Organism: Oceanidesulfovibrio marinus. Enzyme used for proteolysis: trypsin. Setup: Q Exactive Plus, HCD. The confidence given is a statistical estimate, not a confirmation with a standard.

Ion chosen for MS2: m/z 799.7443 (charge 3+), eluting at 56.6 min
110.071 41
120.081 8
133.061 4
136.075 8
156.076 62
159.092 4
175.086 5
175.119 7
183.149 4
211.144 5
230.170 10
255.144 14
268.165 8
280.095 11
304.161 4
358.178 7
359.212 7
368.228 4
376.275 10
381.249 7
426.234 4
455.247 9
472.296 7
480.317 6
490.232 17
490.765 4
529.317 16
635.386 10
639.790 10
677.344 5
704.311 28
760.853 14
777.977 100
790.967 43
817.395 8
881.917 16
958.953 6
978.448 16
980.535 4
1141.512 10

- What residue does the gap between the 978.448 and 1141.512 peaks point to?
  The two peaks differ by 163.064; this matches tyrosine (Y), residue mass 163.063.

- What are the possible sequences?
  (tmt)-NFGEWDYHEILEPGILVH
Match confidence: 99%
Lower-ranked matches: none

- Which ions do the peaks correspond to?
  156.076: y1, 110.071: imm(H), 704.311: b9 2+, 881.917: b12 2+, 978.448: b6, 255.144: y2, 760.853: b10 2+, 635.386: y6, 1141.512: b7, 230.170: tag ion, 639.790: b8 2+, 136.075: imm(Y), 817.395: b11 2+, 120.081: imm(F), 268.165: int PGI, 381.249: int PGIL, 958.953: b14 2+, 480.317: int PGILV, 677.344: b4, 159.092: imm(W), 368.228: y3

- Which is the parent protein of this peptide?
  Dissimilatory-type sulfite reductase subunit beta (dsrB, A0A6P1ZKV4), residues 37 to 54.

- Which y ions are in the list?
  y1, y2, y3 and y6.

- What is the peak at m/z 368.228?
  The peak at m/z 368.228 is y3: the last 3 residues (LVH), charge 1+.